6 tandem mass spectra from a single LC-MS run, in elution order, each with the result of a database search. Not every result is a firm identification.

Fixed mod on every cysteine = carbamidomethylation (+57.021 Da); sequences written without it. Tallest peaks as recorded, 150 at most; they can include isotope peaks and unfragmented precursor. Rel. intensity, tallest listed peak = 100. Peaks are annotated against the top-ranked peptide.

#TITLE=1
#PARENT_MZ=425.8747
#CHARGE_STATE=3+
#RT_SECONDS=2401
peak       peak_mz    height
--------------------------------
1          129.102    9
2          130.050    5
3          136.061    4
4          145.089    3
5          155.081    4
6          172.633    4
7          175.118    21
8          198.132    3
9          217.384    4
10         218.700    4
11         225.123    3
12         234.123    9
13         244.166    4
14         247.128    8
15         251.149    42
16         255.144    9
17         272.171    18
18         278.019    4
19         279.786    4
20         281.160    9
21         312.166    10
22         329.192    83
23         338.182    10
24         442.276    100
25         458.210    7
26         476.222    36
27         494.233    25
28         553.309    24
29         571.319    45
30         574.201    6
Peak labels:
- y1+, 175.118
- y2+, 272.171
- y3+, 329.192
- y4+, 442.276
- y5+, 571.319
- b2+, 251.149
- b3+, 338.182
- y2-NH3+, 255.144
- y3-NH3+, 312.166
- y5-H2O+, 553.309
- b5-H3PO4+, 494.233
- b5-H2O+, 574.201
- int. GP, 155.081
Leading candidate: LHSS(+79.97)SLELGPR
How sure: possible, 50%
Other possibilities: LHSSS(+79.97)LELGPR (possible, 40%); LHS(+79.97)SSLELGPR (unlikely, 10%)
The doubt is over which residue is modified.
Precursor neutral mass: 1274.602 Da

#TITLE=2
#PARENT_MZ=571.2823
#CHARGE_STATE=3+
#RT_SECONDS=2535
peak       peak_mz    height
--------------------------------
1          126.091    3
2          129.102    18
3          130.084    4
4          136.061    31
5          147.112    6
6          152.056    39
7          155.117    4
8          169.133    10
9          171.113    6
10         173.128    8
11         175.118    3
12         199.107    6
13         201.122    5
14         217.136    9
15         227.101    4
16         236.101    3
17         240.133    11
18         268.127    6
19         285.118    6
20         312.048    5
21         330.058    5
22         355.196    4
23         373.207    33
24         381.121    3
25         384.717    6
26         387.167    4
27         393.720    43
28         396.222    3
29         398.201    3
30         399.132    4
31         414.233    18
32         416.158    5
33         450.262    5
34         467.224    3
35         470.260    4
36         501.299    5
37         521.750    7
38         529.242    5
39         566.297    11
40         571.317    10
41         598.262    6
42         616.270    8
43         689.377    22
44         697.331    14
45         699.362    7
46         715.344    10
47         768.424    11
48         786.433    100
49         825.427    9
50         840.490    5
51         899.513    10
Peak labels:
- y1+, 147.112
- y3+, 373.207
- y4+, 501.299
- y6+, 689.377
- y7+, 786.433
- y7++, 393.720
- y8+, 899.513
- y8++, 450.262
- b2+, 201.122
- y1-H2O+, 129.102
- y1-NH3+, 130.084
- y3-H2O+, 355.196
- y7-H2O+, 768.424
- y7-H2O++, 384.717
- b4-H3PO4+, 398.201
- b5-H3PO4+, 529.242
- b6-H3PO4+, 616.270
- b7-H3PO4+, 715.344
- a2+, 173.128
- int. PT-CO, 171.113
- int. PT, 199.107
- int. PE, 227.101
- int. PTSK, 414.233
Leading candidate: LSQS(+79.97)MSVLPTSKPEK
How sure: likely, 70%
Other possibilities: LSQSMS(+79.97)VLPTSKPEK (unlikely, 25%)
The doubt is over which residue is modified.
Precursor neutral mass: 1710.825 Da

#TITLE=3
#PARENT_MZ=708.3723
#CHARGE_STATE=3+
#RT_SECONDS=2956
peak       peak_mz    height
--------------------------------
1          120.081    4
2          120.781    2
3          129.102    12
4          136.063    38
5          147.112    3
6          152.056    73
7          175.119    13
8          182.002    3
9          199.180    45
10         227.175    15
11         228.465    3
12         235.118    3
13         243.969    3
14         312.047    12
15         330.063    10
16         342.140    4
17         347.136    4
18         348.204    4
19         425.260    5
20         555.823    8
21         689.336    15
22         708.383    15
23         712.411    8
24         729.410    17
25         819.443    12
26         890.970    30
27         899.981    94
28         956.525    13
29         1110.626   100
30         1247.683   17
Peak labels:
- y1+, 175.119
- y3+, 425.260
- y6+, 712.411
- y10+, 1110.626
- y10++, 555.823
- y11+, 1247.683
- y13++, 729.410
- b2+, 227.175
- y17-H3PO4++, 899.981
- y18-H3PO4++, 956.525
- a2+, 199.180
- int. HP, 235.118
- int. PLH, 348.204
Leading candidate: ILGSQS(+79.97)PLHPSTLSTVIHR
How sure: likely, 70%
Other possibilities: ILGS(+79.97)QSPLHPSTLSTVIHR (unlikely, 20%)
The doubt is over which residue is modified.
Precursor neutral mass: 2122.095 Da

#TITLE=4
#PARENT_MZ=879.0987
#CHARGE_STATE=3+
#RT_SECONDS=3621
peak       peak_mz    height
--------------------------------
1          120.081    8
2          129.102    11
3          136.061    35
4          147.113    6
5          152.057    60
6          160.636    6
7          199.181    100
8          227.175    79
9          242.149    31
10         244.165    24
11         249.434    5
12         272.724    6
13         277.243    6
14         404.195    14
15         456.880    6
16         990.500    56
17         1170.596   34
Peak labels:
- y1+, 147.113
- y2+, 244.165
- y3+, 404.195
- y8+, 990.500
- b2+, 227.175
- y1-H2O+, 129.102
- y10-H2O+, 1170.596
- a2+, 199.181
- int. IQ, 242.149
- imm F, 120.081
Leading candidate: LIIQS(+79.97)SN(+0.98)GHITTTPTPTQFLCPK
How sure: possible, 55%
Other possibilities: none in contention
Precursor neutral mass: 2634.274 Da

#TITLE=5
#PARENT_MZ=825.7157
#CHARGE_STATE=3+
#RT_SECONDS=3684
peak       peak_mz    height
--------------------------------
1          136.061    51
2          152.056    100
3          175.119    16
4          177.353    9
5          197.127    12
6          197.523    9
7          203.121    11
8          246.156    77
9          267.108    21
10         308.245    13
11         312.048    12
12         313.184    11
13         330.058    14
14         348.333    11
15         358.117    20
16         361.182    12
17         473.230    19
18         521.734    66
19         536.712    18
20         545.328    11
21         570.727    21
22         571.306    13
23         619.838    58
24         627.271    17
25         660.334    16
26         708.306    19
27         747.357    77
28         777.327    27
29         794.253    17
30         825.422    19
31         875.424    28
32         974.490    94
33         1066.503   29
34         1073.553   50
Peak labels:
- y1+, 175.119
- y2+, 246.156
- y3+, 361.182
- y6+, 660.334
- y7+, 747.357
- y8+, 875.424
- y9+, 974.490
- y10+, 1073.553
- b7+, 708.306
- b8-H3PO4+, 777.327
- b11-H2O++, 570.727
- b12-H2O++, 627.271
- b21-H3PO4++, 1066.503
- int. PV, 197.127
Leading candidate: N(+0.98)GNHVANS(+79.97)PVSIMVVQSEIGDAR
How sure: likely, 70%
Other possibilities: NGNHVAN(+0.98)S(+79.97)PVSIMVVQSEIGDAR (unlikely, 10%); NGN(+0.98)HVANS(+79.97)PVSIMVVQSEIGDAR (unlikely, 10%)
Precursor neutral mass: 2474.125 Da

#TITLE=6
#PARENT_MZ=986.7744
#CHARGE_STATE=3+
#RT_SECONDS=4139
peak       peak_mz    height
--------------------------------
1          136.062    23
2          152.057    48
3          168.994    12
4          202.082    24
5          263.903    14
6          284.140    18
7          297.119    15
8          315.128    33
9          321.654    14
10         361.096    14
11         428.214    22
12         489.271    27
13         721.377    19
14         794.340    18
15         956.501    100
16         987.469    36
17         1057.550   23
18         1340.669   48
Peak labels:
- y5+, 489.271
- y9+, 956.501
- y10+, 1057.550
- y12+, 1340.669
- y13++, 721.377
- b2+, 202.082
- int. PW, 284.140
- int. ELQG, 428.214
Leading candidate: SNMTNFLCPSS(+79.97)PTTPWTPELQGPTSK
How sure: unlikely, 35%
Other possibilities: SNMTNFLCPS(+79.97)SPTTPWTPELQGPTSK (unlikely, 10%); SNMTNFLCPSSPTT(+79.97)PWTPELQGPTSK (unlikely, 5%); SNMT(+79.97)NFLCPSSPTTPWTPELQGPTSK (unlikely, 5%)
The doubt is over which residue is modified.
Precursor neutral mass: 2957.301 Da

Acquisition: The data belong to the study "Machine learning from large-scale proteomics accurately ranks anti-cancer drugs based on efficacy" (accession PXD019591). The sample analysed here came from Homo sapiens. Sample conditions: material: cancer cell line. Protease: trypsin. Spectra were acquired on Q Exactive Plus.